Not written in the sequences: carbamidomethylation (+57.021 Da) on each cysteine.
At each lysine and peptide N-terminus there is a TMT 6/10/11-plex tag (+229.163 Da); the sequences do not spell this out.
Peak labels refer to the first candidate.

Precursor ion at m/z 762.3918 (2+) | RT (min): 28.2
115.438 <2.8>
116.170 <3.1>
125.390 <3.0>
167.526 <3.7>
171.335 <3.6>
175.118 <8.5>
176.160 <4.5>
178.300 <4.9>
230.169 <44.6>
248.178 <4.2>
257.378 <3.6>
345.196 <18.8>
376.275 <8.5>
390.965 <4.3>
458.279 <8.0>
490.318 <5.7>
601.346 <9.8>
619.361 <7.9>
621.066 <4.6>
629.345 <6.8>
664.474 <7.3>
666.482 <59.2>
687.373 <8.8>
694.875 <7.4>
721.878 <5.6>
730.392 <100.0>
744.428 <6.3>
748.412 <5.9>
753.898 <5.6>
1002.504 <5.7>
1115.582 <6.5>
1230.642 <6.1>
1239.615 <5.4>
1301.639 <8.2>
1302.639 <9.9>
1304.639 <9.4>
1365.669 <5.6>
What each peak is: 376.275 -> y1, 490.318 -> y2, 619.361 -> y3, 345.196 -> b1, 458.279 -> b2, 629.345 -> b4, 601.346 -> y3-H2O, 730.392 -> y4-H2O, 1002.504 -> y7-CH4SO, 1115.582 -> y8-CH4SO, 230.169 -> whole tag
Sequence: DLGNM[Oxidation]EENK - 99%
Molecular formula: C57[13C]8H108N14[15N]2O23S; Calculated mass: 1522.7703 Da; Share of listed intensity explained: 52%; Bonds covered: 6 of 8; Observed mass: 1522.769 Da; Order not shown by the fragments: G3-N4, M5-E6

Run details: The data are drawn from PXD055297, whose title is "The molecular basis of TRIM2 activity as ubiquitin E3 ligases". The study covers Homo sapiens and Mus musculus. Sample conditions: method: TMT isobaric labelling, high pH reversed-phase fractionation, nanoLC-MS/MS DDA; fraction: fraction 7. Protease used: trypsin. The spectra were recorded with HCD fragmentation.